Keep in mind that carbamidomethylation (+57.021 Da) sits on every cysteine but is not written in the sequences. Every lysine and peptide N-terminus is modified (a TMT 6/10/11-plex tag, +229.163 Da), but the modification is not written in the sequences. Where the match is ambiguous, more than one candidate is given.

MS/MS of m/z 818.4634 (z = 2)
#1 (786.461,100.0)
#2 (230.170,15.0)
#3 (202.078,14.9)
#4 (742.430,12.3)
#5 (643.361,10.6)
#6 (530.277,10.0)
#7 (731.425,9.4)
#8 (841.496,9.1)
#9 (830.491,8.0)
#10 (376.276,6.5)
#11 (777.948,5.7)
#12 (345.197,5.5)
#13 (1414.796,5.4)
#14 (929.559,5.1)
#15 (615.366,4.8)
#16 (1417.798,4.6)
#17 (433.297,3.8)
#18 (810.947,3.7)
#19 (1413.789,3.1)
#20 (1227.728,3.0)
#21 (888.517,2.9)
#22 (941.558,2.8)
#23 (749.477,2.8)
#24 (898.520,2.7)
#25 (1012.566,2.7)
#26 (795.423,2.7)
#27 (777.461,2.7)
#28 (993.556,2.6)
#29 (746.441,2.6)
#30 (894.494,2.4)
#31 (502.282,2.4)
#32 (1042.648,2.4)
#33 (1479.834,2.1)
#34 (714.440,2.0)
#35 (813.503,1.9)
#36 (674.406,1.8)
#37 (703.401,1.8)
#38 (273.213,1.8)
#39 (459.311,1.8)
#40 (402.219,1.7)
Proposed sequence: DGQIVVGNTM[Oxidation]K
How sure: secure
Mods: oxidation on M10
Chemical formula: C64[13C]8H124N16[15N]2O22S
Mass error: +3.4 ppm
Backbone bonds with an ion: 9 of 10
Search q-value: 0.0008
Measured neutral mass: 1634.912 Da
Labelled peaks:
mz,ion
786.461,prec-CH4SO++
230.170,cleaved tag
742.430,b5
643.361,b4
530.277,b3
731.425,y5-CH4SO
841.496,b6
830.491,y6-CH4SO
376.276,y1
345.197,b1
929.559,y7-CH4SO
615.366,a4
1227.728,y10-CH4SO
898.520,b7
1012.566,b8
795.423,y5
993.556,y7
894.494,y6
502.282,a3
1042.648,y8-CH4SO
714.440,a5
813.503,a6
674.406,y4-CH4SO
459.311,y2-CH4SO
402.219,b2

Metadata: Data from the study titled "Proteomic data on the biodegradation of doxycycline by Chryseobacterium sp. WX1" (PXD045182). Organism: Chryseobacterium sp. P567. enzyme=trypsin. Measured on Orbitrap Exploris 480 (HCD).